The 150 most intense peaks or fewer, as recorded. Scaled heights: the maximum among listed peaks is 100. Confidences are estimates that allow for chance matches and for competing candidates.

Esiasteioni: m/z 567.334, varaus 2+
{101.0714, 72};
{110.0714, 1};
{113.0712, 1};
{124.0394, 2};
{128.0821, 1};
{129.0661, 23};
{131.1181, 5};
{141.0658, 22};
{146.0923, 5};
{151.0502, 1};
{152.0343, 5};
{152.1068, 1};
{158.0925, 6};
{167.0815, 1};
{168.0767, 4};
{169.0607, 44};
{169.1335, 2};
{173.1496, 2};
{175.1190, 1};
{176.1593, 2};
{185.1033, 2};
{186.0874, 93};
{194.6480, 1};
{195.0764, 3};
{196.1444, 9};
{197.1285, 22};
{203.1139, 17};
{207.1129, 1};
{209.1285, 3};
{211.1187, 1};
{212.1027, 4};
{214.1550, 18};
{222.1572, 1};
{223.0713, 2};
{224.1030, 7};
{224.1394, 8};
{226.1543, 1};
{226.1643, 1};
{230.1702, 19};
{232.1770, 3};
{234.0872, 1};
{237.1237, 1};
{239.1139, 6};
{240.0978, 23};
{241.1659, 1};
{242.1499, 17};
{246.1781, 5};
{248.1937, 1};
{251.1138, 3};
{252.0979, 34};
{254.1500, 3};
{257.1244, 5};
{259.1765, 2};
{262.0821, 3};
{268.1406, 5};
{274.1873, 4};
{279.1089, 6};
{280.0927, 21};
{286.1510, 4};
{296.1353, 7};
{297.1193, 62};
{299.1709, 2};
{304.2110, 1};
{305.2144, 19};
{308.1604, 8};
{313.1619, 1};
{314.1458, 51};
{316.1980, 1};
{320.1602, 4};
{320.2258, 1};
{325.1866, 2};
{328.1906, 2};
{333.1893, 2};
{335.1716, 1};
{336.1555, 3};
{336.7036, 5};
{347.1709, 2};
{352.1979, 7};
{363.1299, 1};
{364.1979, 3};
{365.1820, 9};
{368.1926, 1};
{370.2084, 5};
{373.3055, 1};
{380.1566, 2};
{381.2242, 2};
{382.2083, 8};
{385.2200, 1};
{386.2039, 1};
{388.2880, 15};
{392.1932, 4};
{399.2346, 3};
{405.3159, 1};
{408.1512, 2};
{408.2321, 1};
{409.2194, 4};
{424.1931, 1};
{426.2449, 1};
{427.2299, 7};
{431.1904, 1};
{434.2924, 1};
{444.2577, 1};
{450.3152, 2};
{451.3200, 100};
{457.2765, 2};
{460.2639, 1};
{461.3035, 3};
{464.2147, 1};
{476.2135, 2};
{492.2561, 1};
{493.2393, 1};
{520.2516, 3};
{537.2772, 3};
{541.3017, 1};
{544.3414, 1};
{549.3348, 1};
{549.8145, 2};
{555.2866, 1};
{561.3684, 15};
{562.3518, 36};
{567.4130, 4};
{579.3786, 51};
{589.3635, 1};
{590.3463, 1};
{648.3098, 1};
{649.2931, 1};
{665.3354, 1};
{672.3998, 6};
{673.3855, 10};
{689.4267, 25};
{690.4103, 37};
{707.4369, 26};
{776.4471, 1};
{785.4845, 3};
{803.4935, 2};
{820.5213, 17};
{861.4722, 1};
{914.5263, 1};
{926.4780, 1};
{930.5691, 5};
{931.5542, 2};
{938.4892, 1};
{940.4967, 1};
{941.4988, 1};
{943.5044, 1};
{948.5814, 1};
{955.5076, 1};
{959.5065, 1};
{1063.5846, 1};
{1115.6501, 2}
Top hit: GQQLQQK(+304.21)
Match confidence: 98%
Other contenders: -
PTMs: a TMTpro tag on K7
Formula: C42[13C]7H85N13[15N]2O15
Monoisotopic mass: 1132.6525 Da
Explained intensity: 62%
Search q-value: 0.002
Taxon: Homo sapiens
Observed mass: 1132.653 Da
Order taken from the database: G1-Q2
Peak labels: 451.3200 y1, 579.3786 y2, 707.4369 y3, 820.5213 y4, 948.5814 y5, 186.0874 b2, 314.1458 b3, 427.2299 b4, 555.2866 b5, 434.2924 y1-NH3, 561.3684 y2-H2O, 562.3518 y2-NH3, 689.4267 y3-H2O, 690.4103 y3-NH3, 803.4935 y4-NH3, 931.5542 y5-NH3, 168.0767 b2-H2O, 169.0607 b2-NH3, 296.1353 b3-H2O, 297.1193 b3-NH3, 409.2194 b4-H2O, 537.2772 b5-H2O, 665.3354 b6-H2O, 158.0925 a2, 286.1510 a3, 399.2346 a4, 214.1550 int. QL-CO, 242.1499 int. QL, 257.1244 int. QQ, 370.2084 int. QQL, 101.0714 Q immonium, 305.2144 intact tag

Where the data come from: Species of origin: Homo sapiens. Experimental condition: strain: HepaRG. Protease used: trypsin.